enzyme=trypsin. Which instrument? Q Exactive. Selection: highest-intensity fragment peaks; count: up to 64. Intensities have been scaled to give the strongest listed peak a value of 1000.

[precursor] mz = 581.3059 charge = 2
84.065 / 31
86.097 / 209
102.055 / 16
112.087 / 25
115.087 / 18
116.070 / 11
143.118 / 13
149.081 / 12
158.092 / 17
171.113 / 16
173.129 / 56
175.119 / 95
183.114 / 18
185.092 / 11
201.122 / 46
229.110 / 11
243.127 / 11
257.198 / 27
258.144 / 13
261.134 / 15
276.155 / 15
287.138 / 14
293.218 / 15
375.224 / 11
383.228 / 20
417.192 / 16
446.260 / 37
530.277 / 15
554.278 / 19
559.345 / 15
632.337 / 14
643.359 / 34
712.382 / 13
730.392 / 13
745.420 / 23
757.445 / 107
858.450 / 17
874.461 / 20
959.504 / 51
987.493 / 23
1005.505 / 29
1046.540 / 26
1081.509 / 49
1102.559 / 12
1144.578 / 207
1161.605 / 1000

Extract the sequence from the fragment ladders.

Precursor neutral mass is 1160.597 Da (m/z 581.3059, charge state 2+).

From the C-terminus, the y series, with water plus one proton (19.018) as its origin:
y1 175.119: +156.101 = R
y? 632.337: +457.218 = an unassigned stretch
y? 745.420: +113.083 = L/I
y? 874.461: +129.041 = E
y? 1005.505: +131.044 = M
Last y ion to whole peptide (MH+): 156.10 = R

For the b series, read from the N-terminus and start from a proton (1.007):
b? 417.192: +416.185 = an unassigned stretch
b? 530.277: +113.085 = L/I
b? 643.359: +113.082 = L/I
b? 730.392: +87.033 = S
b? 858.450: +128.058 = Q
b? 987.493: +129.043 = E
From the last b ion up to MH+ less water: 156.10 = R

Assigned peptide RMELLSQER, theoretical mass 1160.597 Da. The steps do not tell L from I, so the letters chosen there are not shown by the ladders.

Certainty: high
What each peak is: 86.097 (imm(L/I)); 102.055 (imm(E)); 112.087 (imm(R-17)); 158.092 (y1-17); 175.119 (y1); 287.138 (y2-17); 417.192 (b3); 530.277 (b4); 632.337 (y5); 643.359 (b5); 712.382 (b6-18); 730.392 (b6); 745.420 (y6); 858.450 (b7); 874.461 (y7); 987.493 (b8); 1005.505 (y8); 1161.605 (parent)
Further peaks fit a co-eluting peptide: ISSDPTIAVEK [z=2] - 201.122 (b2); 276.155 (y2); 375.224 (y3); 446.260 (y4); 559.345 (y5); 757.445 (y7); 959.504 (y9); 1046.540 (y10)